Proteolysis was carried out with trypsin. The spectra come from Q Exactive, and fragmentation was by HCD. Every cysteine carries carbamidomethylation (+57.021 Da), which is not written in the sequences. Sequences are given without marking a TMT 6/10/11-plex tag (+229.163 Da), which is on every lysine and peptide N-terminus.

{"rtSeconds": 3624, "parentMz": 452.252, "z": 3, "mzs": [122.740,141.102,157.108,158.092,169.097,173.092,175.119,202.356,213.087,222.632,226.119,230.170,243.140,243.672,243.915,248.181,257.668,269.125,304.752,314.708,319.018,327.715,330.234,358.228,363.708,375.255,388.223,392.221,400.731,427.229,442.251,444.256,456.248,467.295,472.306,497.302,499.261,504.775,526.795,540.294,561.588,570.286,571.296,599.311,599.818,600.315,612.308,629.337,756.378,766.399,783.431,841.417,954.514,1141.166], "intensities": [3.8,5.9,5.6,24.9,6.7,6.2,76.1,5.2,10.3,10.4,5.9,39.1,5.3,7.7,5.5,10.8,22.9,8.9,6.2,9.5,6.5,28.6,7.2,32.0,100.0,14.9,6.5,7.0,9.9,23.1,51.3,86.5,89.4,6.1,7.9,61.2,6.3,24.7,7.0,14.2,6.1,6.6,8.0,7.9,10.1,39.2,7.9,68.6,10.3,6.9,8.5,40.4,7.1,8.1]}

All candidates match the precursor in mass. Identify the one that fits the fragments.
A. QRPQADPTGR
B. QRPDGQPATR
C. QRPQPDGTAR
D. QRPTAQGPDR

Select B (QRPDGQPATR). The b and y ions that match come to 5 for A, 14 for B, 6 for C and 5 for D.

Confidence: 99%
Peak identities:
b4 2+	363.708
b6 2+	456.248
y4	444.256
y1	175.119
y6	629.337
b2-NH3	497.302
y8	841.417
whole tag	230.170
b1	358.228
y1-NH3	158.092
b7 2+	504.775
y4-NH3	427.229
b2 2+	257.668
b8 2+	540.294
y4 2+	222.632
internal PD	213.087
b5	783.431
y6-NH3	612.308
a1	330.234
b5 2+	392.221
b5-NH3	766.399
internal PA	169.097
y9 2+	499.261
internal AT	173.092
internal PA-CO	141.102
internal QP	226.119
y1-H2O	157.108